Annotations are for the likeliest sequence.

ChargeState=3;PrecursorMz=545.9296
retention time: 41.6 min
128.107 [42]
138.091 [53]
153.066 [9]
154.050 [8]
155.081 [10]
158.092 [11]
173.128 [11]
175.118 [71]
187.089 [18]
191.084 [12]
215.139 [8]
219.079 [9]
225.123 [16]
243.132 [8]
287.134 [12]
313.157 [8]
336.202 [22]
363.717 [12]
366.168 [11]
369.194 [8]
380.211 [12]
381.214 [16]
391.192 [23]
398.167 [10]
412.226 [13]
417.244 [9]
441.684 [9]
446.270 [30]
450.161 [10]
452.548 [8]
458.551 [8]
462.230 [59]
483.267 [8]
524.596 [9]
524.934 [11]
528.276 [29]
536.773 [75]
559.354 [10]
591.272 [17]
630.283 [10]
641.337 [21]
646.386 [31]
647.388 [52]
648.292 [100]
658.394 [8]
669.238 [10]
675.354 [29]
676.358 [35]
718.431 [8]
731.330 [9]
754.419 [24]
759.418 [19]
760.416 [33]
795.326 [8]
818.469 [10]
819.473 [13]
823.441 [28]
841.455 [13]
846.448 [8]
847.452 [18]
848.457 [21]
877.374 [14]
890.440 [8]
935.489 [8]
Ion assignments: 175.12 -> y1; 391.19 -> y3; 462.23 -> y4; 591.27 -> y5; 648.29 -> y6; 795.33 -> y7; 398.17 -> y7^2; 441.68 -> y8^2; 336.20 -> b3; 483.27 -> b4; 641.34 -> b6; 754.42 -> b7; 841.46 -> b8; 731.33 -> b14^2; 158.09 -> y1-NH3; 287.13 -> y5-H2O^2; 630.28 -> y6-H2O; 366.17 -> y7-CH4SO^2; 823.44 -> b8-H2O; 412.23 -> b8-H2O^2; 524.60 -> p-CH4SO^3; 524.93 -> p-CH4SO^3 iso1
Leading candidate: VVHFTGLSM(+15.99)GEATDR, near certain, 99%
Modified residues: oxidation on M9
Chemical formula: C69H110N20O24S
Protein: ORC1-type DNA replication protein (cdc6-3, A0A060HIA6)
Taxon: Nitrososphaera viennensis
Stretches of unproven order: V1-H3, T5-G6, T13-D14

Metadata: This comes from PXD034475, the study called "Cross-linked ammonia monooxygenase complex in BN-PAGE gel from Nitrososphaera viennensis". Sample organism: Nitrososphaera viennensis EN76. Experimental condition: strain: EN76; material: membrane protein complex (ammonia monooxygenase band); treatment: DSSO cross-linking; medium: freshwater medium with ammonium chloride and pyruvate, continuous culture; extract: DDM membrane extract, BN-PAGE band 7. Peptides were produced with trypsin as the protease. Spectra from Q Exactive HF, fragmentation method HCD.